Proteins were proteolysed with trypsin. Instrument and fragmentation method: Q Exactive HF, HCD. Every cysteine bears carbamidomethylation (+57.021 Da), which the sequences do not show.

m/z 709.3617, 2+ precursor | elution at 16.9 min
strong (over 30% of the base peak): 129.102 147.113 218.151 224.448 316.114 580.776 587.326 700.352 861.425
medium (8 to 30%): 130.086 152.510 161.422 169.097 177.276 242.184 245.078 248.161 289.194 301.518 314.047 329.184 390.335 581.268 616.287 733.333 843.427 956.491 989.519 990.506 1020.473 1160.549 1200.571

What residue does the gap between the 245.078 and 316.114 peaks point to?
The gap equals 71.036 and corresponds to alanine (A), which has a residue mass of 71.037.

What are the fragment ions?
147.113 [y_1 +K], 218.151 [y_2 +A], 733.333 [y_7], 861.425 [y_8 +K], 989.519 [y_9 +K], 587.326 [y_11(2+) +AL], 245.078 [b_2 +ED], 316.114 [b_3 +A], 1200.571 [b_11], 129.102 [y_1-H2O], 130.086 [y_1-NH3], 329.184 [y_3-H2O], 843.427 [y_8-H2O], 700.352 [parent-H2O(2+)], 242.184 [internal LK]

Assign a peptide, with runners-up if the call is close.
EDALKKDEAAEAK
Probability: 0.99
Next best: -

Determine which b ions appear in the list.
b2, b3 and b11.

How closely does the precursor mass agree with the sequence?
Calculation gives m/z 709.3621, hence an error of -0.6 ppm.